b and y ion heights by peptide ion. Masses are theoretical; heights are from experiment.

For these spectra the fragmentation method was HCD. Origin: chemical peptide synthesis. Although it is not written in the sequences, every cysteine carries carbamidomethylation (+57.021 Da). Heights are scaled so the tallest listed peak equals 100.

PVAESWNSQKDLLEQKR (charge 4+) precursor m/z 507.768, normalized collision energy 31
[175.119, 42.85] y1+;
[197.128, 100.00] b2+;
[216.140, 16.32] y3++;
[268.166, 30.62] b3+;
[280.661, 8.16] y4++;
[303.214, 22.45] y2+;
[337.203, 22.45] y5++;
[393.745, 40.82] y6++;
[397.208, 30.62] b4+;
[415.570, 14.28] y10+++;
[431.272, 55.08] y3+;
[451.259, 14.28] y7++;
[453.584, 12.24] y11+++;
[484.240, 38.77] b5+;
[515.306, 38.77] y8++;
[515.611, 12.24] y12+++;
[544.622, 36.74] y13+++;
[560.315, 97.95] y4+;
[579.336, 14.28] y9++;
[587.636, 18.37] y14+++;
[611.315, 75.49] y15+++;
[621.791, 48.97] b11++;
[622.852, 67.33] y10++;
[644.338, 18.37] y16+++;
[670.320, 8.16] b6+;
[673.399, 30.62] y5+;
[678.333, 10.21] b12++;
[679.873, 73.49] y11++;
[772.913, 26.54] y12++;
[784.362, 4.08] b7+;
[786.483, 14.28] y6+;
[816.429, 91.85] y13++;
[880.950, 28.56] y14++;
[901.510, 20.41] y7+;
[916.469, 20.41] y15++;
[1029.605, 8.16] y8+

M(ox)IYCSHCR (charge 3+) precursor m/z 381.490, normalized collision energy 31
[175.119, 36.01] y1+;
[236.608, 27.00] y3++;
[280.124, 16.00] y4++;
[335.150, 93.99] y2+;
[360.139, 70.02] y5++;
[441.671, 41.99] y6++;
[472.209, 64.01] y3+;
[559.241, 100.00] y4+;
[719.271, 68.02] y5+;
[882.335, 13.00] y6+

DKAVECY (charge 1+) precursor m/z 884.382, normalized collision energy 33
[182.081, 18.01] y1+;
[244.129, 52.98] b2+;
[315.166, 100.00] b3+;
[342.112, 98.00] y2+;
[414.235, 96.00] b4+;
[471.154, 18.01] y3+;
[543.277, 58.01] b5+;
[570.223, 10.00] y4+;
[641.260, 11.00] y5+;
[703.308, 31.01] b6+;
[769.355, 10.00] y6+

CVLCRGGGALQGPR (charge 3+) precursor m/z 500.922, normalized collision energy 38
[175.119, 8.00] y1+;
[260.106, 8.00] b2+;
[272.172, 2.00] y2+;
[329.193, 10.00] y3+;
[457.252, 11.00] y4+;
[484.773, 5.00] y10++;
[564.788, 24.00] y11++;
[570.336, 5.00] y5+;
[621.330, 100.00] y12++;
[641.373, 2.00] y6+;
[670.864, 18.99] y13++;
[698.394, 3.00] y7+;
[755.416, 4.00] y8+;
[812.437, 16.00] y9+;
[931.424, 2.00] b9+

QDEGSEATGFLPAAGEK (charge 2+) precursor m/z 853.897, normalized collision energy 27
[147.113, 5.00] y1+;
[244.093, 15.00] b2+;
[333.177, 17.00] y3+;
[373.135, 11.00] b3+;
[404.214, 12.00] y4+;
[430.157, 3.00] b4+;
[475.251, 5.00] y5+;
[517.189, 4.00] b5+;
[572.304, 100.00] y6+;
[646.231, 3.00] b6+;
[685.388, 29.00] y7+;
[717.269, 5.00] b7+;
[818.316, 3.00] b8+;
[832.456, 12.00] y8+;
[889.478, 54.98] y9+;
[990.525, 58.98] y10+;
[1022.406, 3.00] b10+;
[1061.563, 41.99] y11+;
[1135.490, 5.00] b11+;
[1190.605, 20.00] y12+;
[1277.637, 10.00] y13+;
[1334.659, 18.01] y14+;
[1463.701, 10.00] y15+;
[1578.728, 1.00] y16+

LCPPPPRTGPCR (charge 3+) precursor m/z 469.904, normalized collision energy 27
[274.122, 9.00] b2+;
[432.202, 2.00] y3+;
[470.743, 5.00] y8++;
[519.269, 12.00] y9++;
[567.795, 100.00] y10++;
[647.811, 1.00] y11++

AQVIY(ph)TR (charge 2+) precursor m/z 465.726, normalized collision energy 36
[175.119, 18.99] y1+;
[200.103, 66.02] b2+;
[276.167, 9.00] y2+;
[299.171, 6.00] b3+;
[316.644, 5.00] y4++;
[519.196, 35.01] y3+;
[632.280, 77.98] y4+;
[731.349, 100.00] y5+

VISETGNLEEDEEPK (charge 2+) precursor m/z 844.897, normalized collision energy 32
[147.113, 6.00] y1+;
[213.160, 79.00] b2+;
[244.166, 81.01] y2+;
[300.192, 25.00] b3+;
[373.208, 10.00] y3+;
[429.234, 8.00] b4+;
[502.251, 32.01] y4+;
[530.282, 4.00] b5+;
[587.304, 2.00] b6+;
[617.278, 30.00] y5+;
[630.783, 9.00] y11++;
[701.346, 2.00] b7+;
[738.820, 3.00] y13++;
[746.320, 46.00] y6+;
[814.430, 3.00] b8+;
[875.363, 85.99] y7+;
[988.447, 50.00] y8+;
[1102.490, 30.00] y9+;
[1159.511, 93.99] y10+;
[1260.559, 77.00] y11+;
[1389.602, 20.00] y12+;
[1476.634, 100.00] y13+

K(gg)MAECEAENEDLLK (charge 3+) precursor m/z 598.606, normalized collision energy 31
[147.113, 37.99] y1+;
[260.197, 22.00] y2+;
[367.652, 10.00] b5++;
[373.281, 18.01] y3+;
[374.186, 18.01] b2+;
[432.173, 8.00] b6++;
[445.223, 18.01] b3+;
[488.308, 14.00] y4+;
[574.265, 50.98] b4+;
[617.350, 18.99] y5+;
[731.393, 100.00] y6+;
[734.296, 54.00] b5+;
[860.436, 87.01] y7+;
[863.339, 54.98] b6+;
[931.473, 74.02] y8+;
[934.376, 24.00] b7+;
[1060.516, 10.00] y9+

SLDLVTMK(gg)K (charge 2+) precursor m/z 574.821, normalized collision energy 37
[147.113, 24.00] y1+;
[201.123, 81.98] b2+;
[316.150, 100.00] b3+;
[389.251, 68.02] y2+;
[429.234, 16.00] b4+;
[520.291, 29.00] y3+;
[528.303, 2.00] b5+;
[621.339, 68.99] y4+;
[720.407, 37.01] y5+;
[833.491, 15.00] y6+;
[948.518, 31.01] y7+

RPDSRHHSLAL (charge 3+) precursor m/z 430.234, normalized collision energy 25
[132.102, 26.00] y1+;
[203.139, 21.00] y2+;
[254.161, 2.00] b2+;
[306.664, 1.00] b5++;
[369.188, 38.99] b3+;
[375.194, 6.00] b6++;
[403.255, 3.00] y4+;
[443.723, 18.01] b7++;
[460.757, 36.01] y8++;
[487.239, 46.00] b8++;
[540.314, 2.00] y5+;
[543.781, 66.02] b9++;
[566.797, 1.00] y10++;
[579.300, 100.00] b10++

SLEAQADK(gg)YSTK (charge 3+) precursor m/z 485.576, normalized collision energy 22
[147.113, 7.00] y1+;
[201.123, 26.00] b2+;
[248.160, 2.00] y2+;
[330.166, 5.00] b3+;
[335.193, 5.00] y3+;
[370.701, 1.00] y5++;
[401.203, 2.00] b4+;
[428.214, 2.00] y6++;
[463.733, 4.00] y7++;
[479.235, 7.00] b8++;
[498.256, 8.00] y4+;
[527.762, 8.00] y8++;
[563.280, 25.00] y9++;
[627.802, 100.00] y10++;
[654.807, 2.00] b11++;
[684.344, 6.00] y11++;
[740.394, 6.00] y5+;
[855.421, 7.00] y6+;
[926.458, 12.00] y7+;
[1054.516, 2.00] y8+